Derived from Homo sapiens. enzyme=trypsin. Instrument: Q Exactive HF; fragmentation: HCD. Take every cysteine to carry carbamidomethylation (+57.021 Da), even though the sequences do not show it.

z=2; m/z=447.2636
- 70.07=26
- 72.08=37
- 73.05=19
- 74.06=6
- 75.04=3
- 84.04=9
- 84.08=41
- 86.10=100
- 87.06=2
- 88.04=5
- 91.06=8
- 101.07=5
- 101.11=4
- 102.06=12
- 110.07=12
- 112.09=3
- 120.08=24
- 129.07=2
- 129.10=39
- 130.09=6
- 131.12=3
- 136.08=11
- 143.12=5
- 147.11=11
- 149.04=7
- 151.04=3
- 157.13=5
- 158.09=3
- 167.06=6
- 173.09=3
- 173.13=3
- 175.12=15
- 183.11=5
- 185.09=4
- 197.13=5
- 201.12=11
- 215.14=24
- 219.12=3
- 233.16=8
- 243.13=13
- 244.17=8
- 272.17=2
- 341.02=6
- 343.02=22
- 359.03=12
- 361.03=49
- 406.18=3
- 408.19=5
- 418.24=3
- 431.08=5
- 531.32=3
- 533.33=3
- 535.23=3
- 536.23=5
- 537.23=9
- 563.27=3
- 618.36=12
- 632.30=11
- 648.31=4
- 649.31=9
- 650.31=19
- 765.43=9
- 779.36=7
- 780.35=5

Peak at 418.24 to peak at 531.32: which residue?
Peak-to-peak difference 113.08; matches leucine or isoleucine (L/I), residue mass 113.08.

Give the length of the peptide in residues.
The peptide is 8 residues long.

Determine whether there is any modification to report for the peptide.
No, nothing to report.

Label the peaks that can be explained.
* 175.12 = y1+ +R
* 418.24 = y4+ +AAT
* 531.32 = y5+ +L
* 765.43 = y7+ +FS
* 618.36 = b6+
* 158.09 = y1-NH3+
* 101.11 = a1+
* 74.06 = imm T
* 84.08 = imm K-NH3
* 86.10 = imm L/I
* 112.09 = imm R-NH3
* 120.08 = imm F

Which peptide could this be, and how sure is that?
  KFSLAATR 0.99

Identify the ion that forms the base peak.
The peak at m/z 86.10 comes from imm L/I, that is, the immonium ion of leucine or isoleucine.